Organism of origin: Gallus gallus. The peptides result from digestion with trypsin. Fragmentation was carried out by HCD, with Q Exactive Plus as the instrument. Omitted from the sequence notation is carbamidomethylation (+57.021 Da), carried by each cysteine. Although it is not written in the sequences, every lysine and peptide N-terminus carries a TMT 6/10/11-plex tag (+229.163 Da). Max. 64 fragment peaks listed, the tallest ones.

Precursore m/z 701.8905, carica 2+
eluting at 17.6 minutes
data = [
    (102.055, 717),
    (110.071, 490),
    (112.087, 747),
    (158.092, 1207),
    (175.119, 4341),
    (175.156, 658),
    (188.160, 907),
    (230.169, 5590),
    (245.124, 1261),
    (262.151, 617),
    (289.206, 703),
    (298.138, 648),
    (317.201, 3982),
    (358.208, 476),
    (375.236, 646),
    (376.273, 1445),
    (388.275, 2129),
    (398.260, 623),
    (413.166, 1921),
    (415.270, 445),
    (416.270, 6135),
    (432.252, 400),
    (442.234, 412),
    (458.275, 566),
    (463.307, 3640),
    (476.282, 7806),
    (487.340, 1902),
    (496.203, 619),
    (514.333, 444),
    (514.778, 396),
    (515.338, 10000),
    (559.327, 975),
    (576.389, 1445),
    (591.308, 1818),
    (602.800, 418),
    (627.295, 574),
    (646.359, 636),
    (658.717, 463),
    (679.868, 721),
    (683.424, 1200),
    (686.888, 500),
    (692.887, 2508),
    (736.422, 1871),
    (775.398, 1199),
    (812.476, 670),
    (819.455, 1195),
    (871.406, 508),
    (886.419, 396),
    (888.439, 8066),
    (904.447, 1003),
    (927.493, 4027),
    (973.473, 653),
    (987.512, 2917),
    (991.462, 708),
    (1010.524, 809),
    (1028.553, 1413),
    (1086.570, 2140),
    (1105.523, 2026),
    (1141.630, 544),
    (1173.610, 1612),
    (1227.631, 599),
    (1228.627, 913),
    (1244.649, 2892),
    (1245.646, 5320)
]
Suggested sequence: SVVPAEDTLSR
Probability: 99%
Calculated monoisotopic mass: 1401.7666 Da
Precursor error: -0.1 ppm
Bond coverage: 9 of 10
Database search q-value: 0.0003
From protein: RNA-binding protein 34 (RBM34, A0A8V0Y6A1)
Protein positions: 195-205
Stretches of unproven order: P4-A5
Fragment ions: {"175.119": "y1", "262.151": "y2", "375.236": "y3", "476.282": "y4", "591.308": "y5", "888.439": "y8", "987.512": "y9", "1086.570": "y10", "317.201": "b1", "416.270": "b2", "515.338": "b3", "683.424": "b5", "812.476": "b6", "927.493": "b7", "1028.553": "b8", "1141.630": "b9", "158.092": "y1-NH3", "245.124": "y2-NH3", "358.208": "y3-NH3", "458.275": "y4-H2O", "871.406": "y8-NH3", "398.260": "b2-H2O", "1010.524": "b8-H2O", "289.206": "a1", "388.275": "a2", "487.340": "a3", "692.887": "p-H2O++", "298.138": "PAE internal", "413.166": "PAED internal", "627.295": "PAEDTL internal", "102.055": "imm. E", "112.087": "imm. R-NH3", "230.169": "tag ion"}